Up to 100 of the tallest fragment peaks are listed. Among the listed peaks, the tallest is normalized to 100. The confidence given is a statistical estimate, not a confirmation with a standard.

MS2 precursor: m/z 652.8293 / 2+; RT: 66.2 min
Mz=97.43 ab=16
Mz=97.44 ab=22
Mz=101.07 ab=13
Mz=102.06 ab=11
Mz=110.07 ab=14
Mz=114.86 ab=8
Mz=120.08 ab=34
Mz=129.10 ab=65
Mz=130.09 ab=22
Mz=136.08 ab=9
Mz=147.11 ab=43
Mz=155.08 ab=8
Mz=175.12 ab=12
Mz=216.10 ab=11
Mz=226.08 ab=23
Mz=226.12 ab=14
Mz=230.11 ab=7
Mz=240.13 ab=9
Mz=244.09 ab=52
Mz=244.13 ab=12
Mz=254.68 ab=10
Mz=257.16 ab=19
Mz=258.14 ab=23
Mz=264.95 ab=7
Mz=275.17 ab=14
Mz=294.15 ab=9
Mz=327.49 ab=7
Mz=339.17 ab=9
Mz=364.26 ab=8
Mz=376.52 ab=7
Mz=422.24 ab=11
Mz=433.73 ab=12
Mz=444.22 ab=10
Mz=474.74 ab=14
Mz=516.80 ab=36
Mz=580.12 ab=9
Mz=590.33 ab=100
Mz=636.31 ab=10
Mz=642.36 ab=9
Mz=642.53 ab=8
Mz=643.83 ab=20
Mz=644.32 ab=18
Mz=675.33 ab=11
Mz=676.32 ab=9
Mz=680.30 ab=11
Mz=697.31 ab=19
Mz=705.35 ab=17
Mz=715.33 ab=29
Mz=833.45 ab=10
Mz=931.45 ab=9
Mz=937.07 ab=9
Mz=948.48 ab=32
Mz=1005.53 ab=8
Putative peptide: ENIDKDPAFQK
Match confidence: 99%
Modifications: none
Formula: C57H89N15O20
Calculated mass: 1303.6408 Da
Precursor error: +2.5 ppm
Share of listed intensity explained: 67%
Backbone bonds with an ion: 8 of 10
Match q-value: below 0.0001
Order not shown by the fragments: E1-N2, P7-A8
Peak labels:
- imm Q, 101.07
- a1, 102.06
- imm F, 120.08
- y1-H2O, 129.10
- y1-NH3, 130.09
- y1, 147.11
- a2, 216.10
- b2-H2O, 226.08
- b2, 244.09
- internal DK, 244.13
- y2-H2O, 257.16
- y2-NH3, 258.14
- y2, 275.17
- b3-H2O, 339.17
- y3, 422.24
- y8++, 474.74
- y5, 590.33
- p-H2O++, 643.83
- p-NH3++, 644.32
- b6-H2O, 697.31
- y6, 705.35
- b6, 715.33
- y7, 833.45
- y8-NH3, 931.45
- y8, 948.48

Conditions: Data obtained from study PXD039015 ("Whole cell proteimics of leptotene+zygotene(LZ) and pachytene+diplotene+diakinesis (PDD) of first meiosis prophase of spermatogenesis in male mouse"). Source species: Mus musculus. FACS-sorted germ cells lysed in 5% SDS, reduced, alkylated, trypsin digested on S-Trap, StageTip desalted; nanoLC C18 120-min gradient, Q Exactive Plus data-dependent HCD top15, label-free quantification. The sample was digested using trypsin. The fragmentation method was HCD, and the measurements were made on Q Exactive Plus.